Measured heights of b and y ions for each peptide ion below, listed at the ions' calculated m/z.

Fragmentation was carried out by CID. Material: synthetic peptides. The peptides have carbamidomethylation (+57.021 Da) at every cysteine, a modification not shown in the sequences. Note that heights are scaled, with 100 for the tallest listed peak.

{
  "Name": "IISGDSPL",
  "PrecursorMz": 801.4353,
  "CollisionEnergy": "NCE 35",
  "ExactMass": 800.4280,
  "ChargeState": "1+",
  "msms": [[575.267, 100.0, "y6"], [573.288, 96.0, "b6"], [486.256, 19.0, "b5"], [670.341, 19.0, "b7"], [229.155, 9.0, "y2"], [316.187, 9.0, "y3"], [688.351, 9.0, "y7"], [488.235, 7.0, "y5"], [314.207, 3.0, "b3"], [431.214, 2.0, "y4"]]
}

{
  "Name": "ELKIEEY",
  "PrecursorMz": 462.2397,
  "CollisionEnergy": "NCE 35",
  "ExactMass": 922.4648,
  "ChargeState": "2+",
  "msms": [[182.081, 100.0, "y1"], [311.124, 22.4, "y2"], [681.345, 12.1, "y5"], [440.166, 10.3, "y3"], [742.398, 10.3, "b6"], [553.250, 5.2, "y4"], [613.356, 3.4, "b5"], [243.134, 1.7, "b2"]]
}

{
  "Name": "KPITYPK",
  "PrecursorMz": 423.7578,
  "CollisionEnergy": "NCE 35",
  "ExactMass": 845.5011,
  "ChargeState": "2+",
  "msms": [[718.413, 100.0, "y6"], [359.710, 35.3, "y6(2+)"], [603.350, 16.2, "b5"], [407.229, 13.2, "y3"], [226.155, 10.3, "b2"], [621.361, 10.3, "y5"], [244.166, 8.8, "y2"], [700.403, 8.8, "b6"], [508.277, 7.4, "y4"], [311.184, 4.4, "y5(2+)"], [350.705, 4.4, "b6(2+)"], [147.113, 2.9, "y1"], [339.239, 2.9, "b3"], [440.287, 1.5, "b4"]]
}

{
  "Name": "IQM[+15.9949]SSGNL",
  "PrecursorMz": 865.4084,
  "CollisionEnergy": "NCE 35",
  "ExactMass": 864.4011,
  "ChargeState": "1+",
  "msms": [[624.266, 100.0, "y6"], [734.314, 96.0, "b7"], [389.185, 27.0, "b3"], [563.249, 24.0, "b5"], [476.217, 22.0, "b4"], [620.271, 21.0, "b6"], [752.324, 18.0, "y7"], [477.230, 8.0, "y5"], [390.198, 3.0, "y4"], [242.150, 1.0, "b2"]]
}

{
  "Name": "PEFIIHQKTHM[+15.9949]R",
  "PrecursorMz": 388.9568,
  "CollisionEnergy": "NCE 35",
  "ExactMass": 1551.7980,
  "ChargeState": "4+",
  "msms": [[442.908, 100.0, "y10(3+)"], [477.240, 85.0, "y7(2+)"], [459.213, 60.0, "y3"], [369.203, 50.0, "b6(2+)"], [318.496, 35.0, "y7(3+)"], [533.782, 35.0, "y8(2+)"], [487.255, 30.0, "b4"], [374.171, 25.0, "b3"], [227.103, 20.0, "b2"], [460.236, 15.0, "b11(3+)"], [485.922, 15.0, "y11(3+)"], [497.279, 15.0, "b8(2+)"], [590.324, 15.0, "y9(2+)"], [322.154, 10.0, "y2"], [344.682, 10.0, "y5(2+)"], [356.191, 10.0, "y8(3+)"], [408.711, 10.0, "y6(2+)"], [411.224, 10.0, "b10(3+)"], [600.339, 10.0, "b5"], [230.110, 5.0, "y3(2+)"], [280.634, 5.0, "y4(2+)"]]
}

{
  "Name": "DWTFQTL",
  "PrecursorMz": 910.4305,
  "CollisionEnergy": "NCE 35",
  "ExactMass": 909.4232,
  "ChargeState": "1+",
  "msms": [[779.336, 100.0, "b6"], [678.288, 48.0, "b5"], [609.324, 14.0, "y5"], [361.208, 10.0, "y3"], [550.230, 9.0, "b4"], [508.277, 8.0, "y4"], [403.161, 7.0, "b3"], [795.404, 6.0, "y6"]]
}

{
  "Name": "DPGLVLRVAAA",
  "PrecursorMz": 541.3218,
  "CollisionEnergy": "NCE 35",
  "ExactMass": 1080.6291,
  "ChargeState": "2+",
  "msms": [[496.798, 100.0, "b10(2+)"], [461.279, 56.4, "b9(2+)"], [921.552, 52.1, "b9"], [699.451, 39.4, "y7"], [482.261, 35.1, "b5"], [600.383, 33.0, "y6"], [487.299, 23.4, "y5"], [383.193, 22.3, "b4"], [751.446, 17.0, "b7"], [850.515, 16.0, "b8"], [483.808, 14.9, "y10(2+)"], [425.761, 11.7, "b8(2+)"], [595.345, 11.7, "b6"], [270.108, 6.4, "b3"], [161.092, 5.3, "y2"], [331.198, 4.3, "y4"], [213.087, 3.2, "b2"], [812.535, 3.2, "y8"], [869.557, 3.2, "y9"], [232.129, 2.1, "y3"], [376.227, 2.1, "b7(2+)"], [435.282, 2.1, "y9(2+)"], [992.589, 1.1, "b10"]]
}

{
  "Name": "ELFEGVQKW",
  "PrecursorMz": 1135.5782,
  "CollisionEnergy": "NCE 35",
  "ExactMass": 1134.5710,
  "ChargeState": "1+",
  "msms": [[617.341, 100.0, "y5"], [803.393, 85.0, "b7"], [675.335, 84.0, "b6"], [893.452, 72.0, "y7"], [931.488, 59.0, "b8"], [746.383, 48.0, "y6"], [461.251, 36.0, "y3"], [1006.536, 33.0, "y8"], [576.266, 16.0, "b5"], [519.245, 11.0, "b4"], [333.192, 8.0, "y2"], [560.319, 8.0, "y4"], [390.202, 6.0, "b3"]]
}